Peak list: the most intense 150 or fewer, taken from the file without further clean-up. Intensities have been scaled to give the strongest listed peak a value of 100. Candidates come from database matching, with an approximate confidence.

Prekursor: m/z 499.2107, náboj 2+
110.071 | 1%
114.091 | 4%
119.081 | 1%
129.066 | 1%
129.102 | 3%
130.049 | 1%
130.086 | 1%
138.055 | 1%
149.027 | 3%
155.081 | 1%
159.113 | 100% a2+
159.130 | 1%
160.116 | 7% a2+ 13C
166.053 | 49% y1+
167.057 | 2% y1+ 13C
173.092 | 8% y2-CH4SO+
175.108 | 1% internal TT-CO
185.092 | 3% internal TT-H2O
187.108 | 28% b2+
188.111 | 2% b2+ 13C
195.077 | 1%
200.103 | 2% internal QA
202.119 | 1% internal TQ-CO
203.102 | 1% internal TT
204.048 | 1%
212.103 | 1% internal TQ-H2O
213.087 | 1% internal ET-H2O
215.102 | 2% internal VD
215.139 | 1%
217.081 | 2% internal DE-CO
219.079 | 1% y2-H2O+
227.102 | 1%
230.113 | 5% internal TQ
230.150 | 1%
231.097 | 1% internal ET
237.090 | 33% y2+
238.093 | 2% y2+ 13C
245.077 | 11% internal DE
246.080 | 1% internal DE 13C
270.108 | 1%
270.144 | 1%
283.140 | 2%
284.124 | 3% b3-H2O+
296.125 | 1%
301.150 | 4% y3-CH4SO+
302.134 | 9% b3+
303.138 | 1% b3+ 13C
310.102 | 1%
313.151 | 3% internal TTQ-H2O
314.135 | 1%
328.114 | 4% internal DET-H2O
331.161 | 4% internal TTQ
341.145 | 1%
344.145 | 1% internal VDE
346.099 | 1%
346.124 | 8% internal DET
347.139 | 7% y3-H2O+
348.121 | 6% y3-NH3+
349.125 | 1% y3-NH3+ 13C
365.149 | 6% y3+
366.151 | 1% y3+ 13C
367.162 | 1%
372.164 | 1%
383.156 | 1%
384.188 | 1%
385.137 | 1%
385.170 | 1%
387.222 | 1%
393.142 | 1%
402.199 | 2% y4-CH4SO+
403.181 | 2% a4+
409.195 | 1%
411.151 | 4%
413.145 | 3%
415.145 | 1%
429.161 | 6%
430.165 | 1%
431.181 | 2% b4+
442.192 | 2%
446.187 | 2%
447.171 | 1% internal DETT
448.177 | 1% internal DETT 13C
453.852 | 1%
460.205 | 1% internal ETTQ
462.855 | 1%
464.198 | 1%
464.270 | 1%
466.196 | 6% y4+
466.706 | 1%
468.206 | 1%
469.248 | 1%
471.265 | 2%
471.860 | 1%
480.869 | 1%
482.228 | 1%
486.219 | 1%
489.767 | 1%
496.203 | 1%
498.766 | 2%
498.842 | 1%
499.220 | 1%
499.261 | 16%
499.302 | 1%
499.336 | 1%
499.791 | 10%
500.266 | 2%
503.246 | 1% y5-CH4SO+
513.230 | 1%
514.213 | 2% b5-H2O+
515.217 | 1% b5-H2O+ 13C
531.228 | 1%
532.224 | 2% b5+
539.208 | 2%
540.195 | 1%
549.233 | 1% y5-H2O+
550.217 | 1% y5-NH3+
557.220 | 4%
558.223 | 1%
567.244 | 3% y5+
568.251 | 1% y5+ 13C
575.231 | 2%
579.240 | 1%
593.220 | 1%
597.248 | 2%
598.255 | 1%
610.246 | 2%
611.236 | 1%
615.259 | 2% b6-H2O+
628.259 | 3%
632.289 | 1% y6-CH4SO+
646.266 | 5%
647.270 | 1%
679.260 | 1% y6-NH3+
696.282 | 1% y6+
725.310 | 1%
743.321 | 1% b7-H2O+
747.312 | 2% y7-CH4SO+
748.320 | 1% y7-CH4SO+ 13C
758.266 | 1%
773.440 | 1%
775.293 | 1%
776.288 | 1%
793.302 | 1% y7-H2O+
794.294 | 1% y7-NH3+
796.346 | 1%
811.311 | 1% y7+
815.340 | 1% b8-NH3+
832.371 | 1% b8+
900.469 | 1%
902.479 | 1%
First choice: SVDETTQAM(ox) (confidence 99%)
Mods: oxidation on M9 | Matched intensity: 73% | Bonds covered: 7 of 8 | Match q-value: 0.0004 | Protein match: Splicing factor U2AF 65 kDa subunit (U2AF2, P26368) | Measured neutral mass: 996.407 Da

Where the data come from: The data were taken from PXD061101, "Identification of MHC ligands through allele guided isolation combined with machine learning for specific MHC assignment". The biological material was derived from Homo sapiens. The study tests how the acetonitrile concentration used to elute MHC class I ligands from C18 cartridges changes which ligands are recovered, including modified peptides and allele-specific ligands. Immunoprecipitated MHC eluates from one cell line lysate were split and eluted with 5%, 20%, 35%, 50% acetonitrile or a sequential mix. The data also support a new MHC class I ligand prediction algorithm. Recorded for this sample: strain: LP-1; material: cell line MHC class I immunopeptides; extract: sequential acetonitrile elution (mix). No digest: the peptides were measured without adding a protease. Instrument = Q Exactive; fragmentation = HCD.